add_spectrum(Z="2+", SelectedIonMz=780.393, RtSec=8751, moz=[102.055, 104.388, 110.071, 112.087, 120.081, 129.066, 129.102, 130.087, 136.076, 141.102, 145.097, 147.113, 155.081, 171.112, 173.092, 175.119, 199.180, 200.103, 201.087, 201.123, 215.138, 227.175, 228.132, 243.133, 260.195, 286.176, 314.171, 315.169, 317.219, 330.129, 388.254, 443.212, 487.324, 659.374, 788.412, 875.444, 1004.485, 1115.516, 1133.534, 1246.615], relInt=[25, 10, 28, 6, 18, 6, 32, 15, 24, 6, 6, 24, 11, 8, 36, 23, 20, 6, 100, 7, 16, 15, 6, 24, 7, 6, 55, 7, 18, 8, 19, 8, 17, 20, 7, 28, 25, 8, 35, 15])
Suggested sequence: AEILEESEGDVAGLK
Chance of being right: 0.99
Also possible: n/a
Modifications: none | Formula: C66H110N16O27 | Calculated mass: 1558.7726 Da | Matched intensity: 78% | Backbone bonds with an ion: 12 of 14 | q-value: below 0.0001 | Species: Bordetella bronchiseptica
Labelled peaks: immonium E (102.055), int(AG) (129.066), y1-H2O (129.102), y1-NH3 (130.087), y1 (147.113), int(VA) (171.112), a2 (173.092), int(IL-CO) (199.180), b2 (201.087), int(EI-CO) (215.138), int(IL) (227.175), int(VAG) (228.132), int(EI) (243.133), y2 (260.195), a3 (286.176), b3 (314.171), y3 (317.219), y4 (388.254), y5 (487.324), y7 (659.374), y8 (788.412), y9 (875.444), y10 (1004.485), y11-H2O (1115.516), y11 (1133.534), y12 (1246.615)

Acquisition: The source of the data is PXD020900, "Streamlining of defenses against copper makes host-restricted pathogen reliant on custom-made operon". Material from Bordetella bronchiseptica was analysed. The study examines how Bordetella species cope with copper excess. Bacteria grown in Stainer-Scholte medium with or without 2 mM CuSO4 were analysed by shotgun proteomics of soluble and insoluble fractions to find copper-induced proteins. The peptides come from proteins digested with trypsin. The mass spectrometer was Q Exactive.